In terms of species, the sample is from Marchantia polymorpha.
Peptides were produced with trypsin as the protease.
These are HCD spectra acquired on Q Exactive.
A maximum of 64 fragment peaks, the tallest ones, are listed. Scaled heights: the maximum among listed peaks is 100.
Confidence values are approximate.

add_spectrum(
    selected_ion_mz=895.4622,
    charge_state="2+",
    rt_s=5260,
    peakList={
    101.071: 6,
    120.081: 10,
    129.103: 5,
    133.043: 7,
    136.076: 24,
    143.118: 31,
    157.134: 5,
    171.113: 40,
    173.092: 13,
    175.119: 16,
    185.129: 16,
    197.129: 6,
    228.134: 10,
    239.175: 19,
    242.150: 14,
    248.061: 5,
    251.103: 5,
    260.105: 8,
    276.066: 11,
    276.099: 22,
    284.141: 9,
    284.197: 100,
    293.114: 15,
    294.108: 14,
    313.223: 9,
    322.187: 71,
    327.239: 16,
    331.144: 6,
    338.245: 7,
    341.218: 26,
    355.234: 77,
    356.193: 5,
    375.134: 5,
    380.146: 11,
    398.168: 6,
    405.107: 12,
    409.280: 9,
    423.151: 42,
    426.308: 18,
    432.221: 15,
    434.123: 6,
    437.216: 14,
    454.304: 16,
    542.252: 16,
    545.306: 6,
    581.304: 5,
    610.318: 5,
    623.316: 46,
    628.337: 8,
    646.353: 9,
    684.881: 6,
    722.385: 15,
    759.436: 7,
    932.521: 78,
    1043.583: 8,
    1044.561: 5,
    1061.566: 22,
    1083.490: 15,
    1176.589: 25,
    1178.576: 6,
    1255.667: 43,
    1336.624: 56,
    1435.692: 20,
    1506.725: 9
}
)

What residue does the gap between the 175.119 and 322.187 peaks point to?
The residue matching the gap of 147.068 is phenylalanine (F), residue mass 147.068.

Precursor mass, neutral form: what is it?
1788.910 Da, which is the difference m/z − 1.00728 multiplied by 2.

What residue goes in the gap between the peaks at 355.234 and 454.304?
Observed 99.070, residue mass 99.068, matched to valine (V).

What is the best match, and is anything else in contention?
GILAVC(cam)DEPLVSVDFR, probability 99%

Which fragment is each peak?
y1 175.119
y2 322.187
y3 437.216
y5 623.316
y6 722.385
y8 932.521
y9 1061.566
y10 1176.589
y11 1336.624
y12 1435.692
y13 1506.725
b2 171.113
b3 284.197
b4 355.234
b5 454.304
a2 143.118
a4 327.239
a5 426.308
int LA-CO 157.134
int LA 185.129
int VC(cam) 260.105
int C(cam)D 276.066
int AVC(cam) 331.144
int VC(cam)D 375.134
int C(cam)DE 405.107
immonium F 120.081
immonium C(cam) 133.043

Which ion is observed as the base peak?
m/z 284.197 is due to b3, that is, the first 3 residues (GIL), charge 1+.

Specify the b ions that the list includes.
b2, b3, b4 and b5.